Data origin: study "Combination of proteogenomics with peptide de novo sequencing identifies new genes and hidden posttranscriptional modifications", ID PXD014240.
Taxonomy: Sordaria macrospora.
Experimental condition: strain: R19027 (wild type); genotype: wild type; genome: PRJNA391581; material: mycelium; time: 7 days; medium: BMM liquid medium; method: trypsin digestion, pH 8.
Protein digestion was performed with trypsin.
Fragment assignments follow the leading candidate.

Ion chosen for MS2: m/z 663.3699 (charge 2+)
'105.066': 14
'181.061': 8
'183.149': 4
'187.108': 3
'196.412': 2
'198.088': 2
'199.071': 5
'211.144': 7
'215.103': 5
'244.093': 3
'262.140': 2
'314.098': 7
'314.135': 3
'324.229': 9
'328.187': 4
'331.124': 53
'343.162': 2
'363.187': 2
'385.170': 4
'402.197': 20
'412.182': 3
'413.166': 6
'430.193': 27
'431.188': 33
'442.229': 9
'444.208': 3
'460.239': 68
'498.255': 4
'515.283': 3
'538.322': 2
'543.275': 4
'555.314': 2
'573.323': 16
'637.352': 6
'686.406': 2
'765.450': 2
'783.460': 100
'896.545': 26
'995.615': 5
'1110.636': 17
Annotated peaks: 262.14 [y2 +DK], 363.19 [y3 +T], 460.24 [y4 +P], 573.32 [y5 +L], 686.41 [y6 +I], 783.46 [y7 +P], 896.55 [y8 +I], 995.62 [y9 +V], 1110.64 [y10 +D], 331.12 [b3 +SQD], 430.19 [b4 +V], 543.28 [b5 +I], 442.23 [y4-H2O], 555.31 [y5-H2O], 765.45 [y7-H2O], 198.09 [b2-H2O], 199.07 [b2-NH3], 314.10 [b3-NH3], 412.18 [b4-H2O], 413.17 [b4-NH3], 402.20 [a4], 515.28 [a5], 183.15 [int(IP-CO)], 187.11 [int(DV-CO)], 211.14 [int(IP)], 215.10 [int(DV)], 244.09 [int(QD)], 314.14 [int(PTD)], 324.23 [int(IPI)], 328.19 [int(DVI)], 343.16 [int(QDV)], 637.35 [int(PILPTD)]
Assignment: SQDVIPILPTDK
Est. probability: 0.99
Formula: C59H100N14O20 | Calculated mass: 1324.7238 Da | Share of listed intensity explained: 86% | Bonds covered: 9 of 11 | Source protein: Replication termination factor 2 (SMACR_03321, A0A8S9A4M8) | Residues: 204-215 | Order not fixed by the main ion series: S1-Q2, D11-K12